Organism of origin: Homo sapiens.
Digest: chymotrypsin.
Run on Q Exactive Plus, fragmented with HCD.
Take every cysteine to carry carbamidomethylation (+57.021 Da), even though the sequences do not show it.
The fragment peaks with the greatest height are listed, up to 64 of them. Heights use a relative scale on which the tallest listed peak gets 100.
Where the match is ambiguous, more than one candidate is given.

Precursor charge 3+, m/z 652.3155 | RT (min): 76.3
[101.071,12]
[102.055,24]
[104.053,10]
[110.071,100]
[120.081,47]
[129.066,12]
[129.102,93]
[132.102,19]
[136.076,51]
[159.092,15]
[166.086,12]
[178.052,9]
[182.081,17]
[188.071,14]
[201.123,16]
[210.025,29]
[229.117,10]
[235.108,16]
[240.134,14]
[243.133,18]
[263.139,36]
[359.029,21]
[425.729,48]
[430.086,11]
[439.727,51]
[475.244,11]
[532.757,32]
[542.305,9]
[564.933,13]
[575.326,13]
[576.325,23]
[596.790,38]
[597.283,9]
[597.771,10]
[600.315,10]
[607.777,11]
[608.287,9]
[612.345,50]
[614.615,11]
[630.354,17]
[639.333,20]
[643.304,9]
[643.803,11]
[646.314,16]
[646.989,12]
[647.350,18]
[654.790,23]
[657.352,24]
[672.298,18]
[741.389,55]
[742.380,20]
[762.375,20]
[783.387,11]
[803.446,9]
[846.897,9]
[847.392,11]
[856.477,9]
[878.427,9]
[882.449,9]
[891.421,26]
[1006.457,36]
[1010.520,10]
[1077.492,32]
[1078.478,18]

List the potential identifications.
  LRNIDEHAN(deam)EDVERML (almost certain, 99%)

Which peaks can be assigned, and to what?
102.055 -> imm. E, 104.053 -> imm. M, 110.071 -> imm. H, 132.102 -> y1, 201.123 -> int(ID-CO), 229.117 -> int(ID), 263.139 -> y2, 439.727 -> b7++, 475.244 -> b8++, 532.757 -> b9++, 597.283 -> b10++, 607.777 -> y10++, 612.345 -> b5, 614.615 -> y15+++, 646.314 -> prec-H2O+++, 647.350 -> y5, 654.790 -> b11++, 672.298 -> y11++, 741.389 -> b6, 762.375 -> y6, 846.897 -> b14++, 847.392 -> b14++ 13C, 891.421 -> y7, 1006.457 -> y8, 1077.492 -> y9